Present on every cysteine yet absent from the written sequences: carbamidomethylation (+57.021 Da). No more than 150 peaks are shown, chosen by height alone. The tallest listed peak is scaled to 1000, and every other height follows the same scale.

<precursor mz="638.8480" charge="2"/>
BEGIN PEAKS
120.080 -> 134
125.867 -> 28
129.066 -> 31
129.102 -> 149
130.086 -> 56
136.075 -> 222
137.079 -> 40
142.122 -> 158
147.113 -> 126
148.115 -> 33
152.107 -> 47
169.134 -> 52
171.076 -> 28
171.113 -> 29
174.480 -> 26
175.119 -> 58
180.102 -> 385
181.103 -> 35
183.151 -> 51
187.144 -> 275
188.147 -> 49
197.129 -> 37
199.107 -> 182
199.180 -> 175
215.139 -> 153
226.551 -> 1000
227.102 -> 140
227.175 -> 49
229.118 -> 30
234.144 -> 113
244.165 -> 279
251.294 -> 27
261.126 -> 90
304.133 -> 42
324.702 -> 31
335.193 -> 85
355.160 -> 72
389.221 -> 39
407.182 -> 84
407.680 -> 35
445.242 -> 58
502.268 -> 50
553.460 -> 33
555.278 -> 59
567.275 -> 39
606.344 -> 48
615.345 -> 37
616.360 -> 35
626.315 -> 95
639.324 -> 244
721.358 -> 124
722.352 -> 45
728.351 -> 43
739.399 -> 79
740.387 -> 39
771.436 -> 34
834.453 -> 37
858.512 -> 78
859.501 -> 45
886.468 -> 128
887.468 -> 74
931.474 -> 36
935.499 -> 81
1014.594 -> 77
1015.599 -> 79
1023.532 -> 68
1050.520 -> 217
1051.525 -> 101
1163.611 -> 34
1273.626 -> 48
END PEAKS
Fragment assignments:
imm F: 120.080
y1: 175.119
a2: 199.180
b2: 227.175
y5: 606.344
y6: 721.358
y7: 834.453
y8: 935.499
y9: 1050.520
y9 isotope: 1051.525
y10: 1163.611
Potential peptides: {"IIDTIDNAFVR": 0.99}
Elemental formula: C57H93N15O18; Bonds covered: 7 of 10; Source protein: NAD-binding protein (FOMPIDRAFT_147669, S8DZ23); Observed mass: 1275.681 Da; Residues the ladder does not order: N7-V10
Probable second peptide in the scan: LTPEQASYHFLAGYTSK, charge 3, m/z 638.32; its peaks: y1 147.113, b2 215.139, y2 234.144, y3 335.193, y5 555.278, y6 626.315, y7 739.399, y8 886.468, y9 1023.532, y11 1273.626

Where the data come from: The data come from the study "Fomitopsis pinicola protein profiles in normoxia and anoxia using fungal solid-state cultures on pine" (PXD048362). organism=Fomitopsis pinicola. Protein digestion was performed with trypsin. The peptides were measured on Orbitrap Exploris 480.